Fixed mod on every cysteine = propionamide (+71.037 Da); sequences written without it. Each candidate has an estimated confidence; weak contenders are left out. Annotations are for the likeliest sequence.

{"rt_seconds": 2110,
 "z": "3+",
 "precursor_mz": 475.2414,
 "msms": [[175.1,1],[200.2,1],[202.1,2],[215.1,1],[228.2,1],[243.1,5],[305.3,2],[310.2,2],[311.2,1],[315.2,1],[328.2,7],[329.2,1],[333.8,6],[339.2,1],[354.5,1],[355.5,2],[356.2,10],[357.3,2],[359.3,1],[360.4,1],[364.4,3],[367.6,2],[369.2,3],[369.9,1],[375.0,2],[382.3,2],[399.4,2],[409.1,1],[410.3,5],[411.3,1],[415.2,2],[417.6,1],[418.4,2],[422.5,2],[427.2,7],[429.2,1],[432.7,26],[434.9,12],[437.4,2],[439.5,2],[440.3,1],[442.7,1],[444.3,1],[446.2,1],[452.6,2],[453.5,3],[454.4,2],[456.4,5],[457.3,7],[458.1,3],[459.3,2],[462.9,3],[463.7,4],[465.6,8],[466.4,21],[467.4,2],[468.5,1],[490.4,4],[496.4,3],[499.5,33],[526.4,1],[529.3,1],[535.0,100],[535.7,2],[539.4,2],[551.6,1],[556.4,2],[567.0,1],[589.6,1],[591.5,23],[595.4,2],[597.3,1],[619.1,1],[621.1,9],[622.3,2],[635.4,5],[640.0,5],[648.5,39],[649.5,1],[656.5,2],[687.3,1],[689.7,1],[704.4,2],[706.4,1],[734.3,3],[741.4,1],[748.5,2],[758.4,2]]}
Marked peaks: y7^2+ at 369.2 | y8^2+ at 434.9 | y9^2+ at 499.5 | y10^2+ at 535.0 | y11^2+ at 591.5 | y12^2+ at 648.5 | y12^3+ at 432.7 | b3 at 243.1 | b4 at 356.2 | b5 at 427.2 | b5-NH3 at 410.3 | b5-NH3 13C at 411.3
Call: GANLAEMAGHPSLR
Confidence in the match: secure
Molecular formula: C59H98N20O19S; Precursor error: -1.0 ppm; Explained intensity: 58%; Measured neutral mass: 1422.702 Da; Residues the ladder does not order: G1-A2, A8-R14

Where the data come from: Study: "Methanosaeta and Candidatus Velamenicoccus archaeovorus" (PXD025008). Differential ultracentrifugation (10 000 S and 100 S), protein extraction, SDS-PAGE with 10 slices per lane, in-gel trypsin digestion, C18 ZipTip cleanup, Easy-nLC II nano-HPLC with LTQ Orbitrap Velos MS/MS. Recorded for this sample: run type: fraction series; organism: Methanosaeta and Candidatus Velamenicoccus archaeovorus (enrichment culture); material: cells; medium: methanogenic medium with limonene as carbon source; fraction: gel slice 02. Protease: trypsin. Spectra were recorded on LTQ Orbitrap Velos using CID fragmentation. Low-resolution MS/MS; allow 0.5 m/z on fragment masses.